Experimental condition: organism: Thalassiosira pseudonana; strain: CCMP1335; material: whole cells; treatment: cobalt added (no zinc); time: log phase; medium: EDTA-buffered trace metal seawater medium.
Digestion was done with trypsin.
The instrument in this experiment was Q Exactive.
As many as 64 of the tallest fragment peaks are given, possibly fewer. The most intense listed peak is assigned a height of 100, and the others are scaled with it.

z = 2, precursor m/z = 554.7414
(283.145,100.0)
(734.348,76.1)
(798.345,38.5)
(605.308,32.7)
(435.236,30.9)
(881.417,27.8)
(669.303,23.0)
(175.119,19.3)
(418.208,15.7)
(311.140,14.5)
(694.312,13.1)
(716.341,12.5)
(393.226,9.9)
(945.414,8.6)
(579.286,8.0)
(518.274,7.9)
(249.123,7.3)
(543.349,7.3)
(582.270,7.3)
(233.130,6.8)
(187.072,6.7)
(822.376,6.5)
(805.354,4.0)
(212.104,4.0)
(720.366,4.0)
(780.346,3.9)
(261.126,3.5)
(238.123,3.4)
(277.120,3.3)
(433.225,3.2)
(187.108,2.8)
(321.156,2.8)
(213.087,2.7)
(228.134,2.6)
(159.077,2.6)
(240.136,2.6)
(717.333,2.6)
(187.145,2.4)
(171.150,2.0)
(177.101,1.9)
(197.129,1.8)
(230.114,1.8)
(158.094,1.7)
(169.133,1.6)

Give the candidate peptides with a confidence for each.
YFESM[+15.9949]PYR
Estimated probability: 0.99

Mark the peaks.
158.09 → y1-17
175.12 → y1
233.13 → internal PY-28
249.12 → internal FE-28
261.13 → internal PY
277.12 → internal FE
283.15 → a2
311.14 → b2
321.16 → y2-17
418.21 → y3-17
435.24 → y3
518.27 → y4-64
582.27 → y4
605.31 → y5-64
669.30 → y5
734.35 → y6-64
798.35 → y6
881.42 → y7-64
945.41 → y7